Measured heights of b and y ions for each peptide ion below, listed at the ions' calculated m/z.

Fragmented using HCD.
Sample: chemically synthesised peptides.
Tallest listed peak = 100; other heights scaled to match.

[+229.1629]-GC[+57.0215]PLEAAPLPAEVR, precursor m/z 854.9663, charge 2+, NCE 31
175.12 41 y1
274.19 82 y2
287.19 21 b1
403.23 4 y3
447.22 100 b2
474.27 2 y4
544.28 5 b3
571.32 27 y5
631.86 1 y12++
657.36 22 b4
684.40 2 y6
711.87 4 y13++
781.46 61 y7
786.40 67 b5
852.49 36 y8
857.44 53 b6
923.53 62 y9
928.48 93 b7
1025.53 8 b8
1052.57 21 y10
1138.61 58 b9
1165.66 7 y11
1262.71 86 y12
1306.70 5 b11
1422.74 13 y13
1435.75 32 b12
1534.81 12 b13

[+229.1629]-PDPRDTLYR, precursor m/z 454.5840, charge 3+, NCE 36
175.12 17 y1
338.18 2 y2
412.22 3 y6++
442.25 86 b2
451.27 2 y3
460.75 100 y7++
539.30 2 b3
552.31 8 y4
667.34 12 y5

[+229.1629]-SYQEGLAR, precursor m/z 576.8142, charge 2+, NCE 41
175.12 100 y1
246.16 10 y2
317.20 26 b1
416.26 48 y4
480.27 28 b2
545.30 11 y5
608.32 39 b3
673.36 10 y6
737.37 31 b4
794.39 89 b5
836.43 19 y7
907.47 26 b6

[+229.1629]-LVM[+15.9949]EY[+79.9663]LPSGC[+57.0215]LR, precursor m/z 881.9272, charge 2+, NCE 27
175.12 41 y1
288.20 14 y2
343.25 86 b1
442.32 100 b2
448.23 12 y3
505.26 39 y4
589.36 19 b3
592.29 4 y5
689.34 52 y6
710.80 3 y11++
718.40 16 b4
802.42 14 y7
961.43 10 b5
1045.45 15 y8
1074.51 32 b6
1174.50 8 y9
1258.60 9 b8
1321.53 17 y10
1420.60 15 y11
1588.74 4 b11

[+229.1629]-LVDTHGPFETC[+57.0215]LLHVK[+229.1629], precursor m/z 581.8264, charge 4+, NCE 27
306.71 23 y3++
376.28 23 y1
398.23 31 b5++
426.74 31 b6++
475.34 23 y2
491.61 8 y10+++
510.62 8 y11+++
556.30 8 y12+++
557.35 62 b3
589.99 100 y13+++
612.40 15 y3
617.32 15 b14+++
658.40 15 b4
736.91 31 y10++
743.86 8 b11++
765.42 54 y11++
800.41 15 b12++
856.95 8 b13++

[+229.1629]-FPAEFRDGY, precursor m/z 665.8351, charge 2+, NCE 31
182.08 6 y1
239.10 4 y2
354.13 2 y3
377.24 51 b1
474.29 3 b2
477.72 2 y8++
489.27 7 b6++
510.23 2 y4
545.33 10 b3
546.79 25 b7++
575.30 2 b8++
657.30 45 y5
674.37 52 b4
786.34 3 y6
821.44 8 b5
857.38 6 y7
954.43 100 y8

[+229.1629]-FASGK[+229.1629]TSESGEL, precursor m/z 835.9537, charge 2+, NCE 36
377.24 98 b1
448.28 52 b2
525.82 23 b6++
535.31 29 b3
569.34 23 b7++
592.33 15 b4
633.86 77 b8++
677.37 41 b9++
705.89 41 b10++
770.41 100 b11++
1079.58 6 y8
1136.60 21 y9
1223.63 27 y10
1294.67 27 y11

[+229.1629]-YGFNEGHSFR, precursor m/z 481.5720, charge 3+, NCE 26
175.12 42 y1
273.64 56 y4++
302.15 50 y5++
322.19 13 y2
366.67 10 y6++
393.23 8 b1
409.22 100 y3
423.70 14 y7++
450.26 44 b2
517.75 14 b7++
546.28 51 y4
561.26 8 b8++
597.32 71 b3
603.30 85 y5
711.37 65 b4
732.34 21 y6
840.41 37 b5
846.39 8 y7
897.43 40 b6

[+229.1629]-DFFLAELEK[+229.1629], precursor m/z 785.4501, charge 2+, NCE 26
345.20 83 b1
376.28 94 y1
492.27 59 b2
505.32 50 y2
618.40 83 y3
639.33 79 b3
747.45 76 y4
752.42 85 b4
818.48 100 y5
823.46 64 b5
931.57 67 y6
952.50 78 b6
1065.58 38 b7
1078.63 43 y7
1194.62 86 b8
1225.70 55 y8

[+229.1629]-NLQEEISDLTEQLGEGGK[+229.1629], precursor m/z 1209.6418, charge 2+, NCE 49
344.21 100 b1
376.28 14 y1
433.30 7 y2
457.30 38 b2
490.32 16 y3
585.36 38 b3
619.36 2 y4
676.38 9 y5
714.40 30 b4
789.47 4 y6
843.44 27 b5
956.53 6 b6
1158.58 9 b8

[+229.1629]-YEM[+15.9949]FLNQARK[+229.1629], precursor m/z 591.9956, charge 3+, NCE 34
302.21 14 y3++
366.24 32 y4++
376.28 100 y1
393.23 59 b1
423.26 9 y5++
479.80 18 y6++
522.28 64 b2
553.34 55 y7++
626.86 9 y8++
669.31 27 b3
691.38 14 y9++
699.86 5 b9++
816.38 32 b4
929.46 9 b5
1043.51 5 b6

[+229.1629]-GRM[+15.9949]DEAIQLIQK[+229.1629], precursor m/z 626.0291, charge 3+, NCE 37
222.15 3 b2++
252.67 2 y2++
309.21 3 y3++
353.18 17 b4++
376.28 52 y1
417.70 11 b5++
443.29 1 b2
453.22 15 b6++
486.33 5 y6++
504.33 100 y2
509.76 13 b7++
573.79 51 b8++
590.33 1 b3
617.42 68 y3
630.33 20 b9++
643.88 3 y9++
686.88 4 b10++
705.36 1 b4
730.50 44 y4
750.91 3 b11++
834.40 2 b5
858.56 19 y5
905.43 4 b6
971.65 4 y6
1018.52 6 b7
1042.68 3 y7
1146.58 4 b8
1171.72 6 y8
1259.66 2 b9
1286.75 2 y9

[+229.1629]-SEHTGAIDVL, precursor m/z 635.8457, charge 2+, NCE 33
132.10 1 y1
231.17 2 y2
371.19 10 b5++
406.71 36 b6++
446.24 2 b2
463.25 10 b7++
520.76 100 b8++
570.30 10 b9++
583.30 5 b3
684.35 3 b4
741.37 1 b5
812.41 4 b6
925.49 2 b7
1040.52 4 b8

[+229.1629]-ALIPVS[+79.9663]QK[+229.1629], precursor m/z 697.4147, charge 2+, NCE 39
301.21 49 b1
376.28 14 y1
414.29 100 b2
504.33 7 y2
527.38 53 b3
624.43 1 b4
723.50 2 b5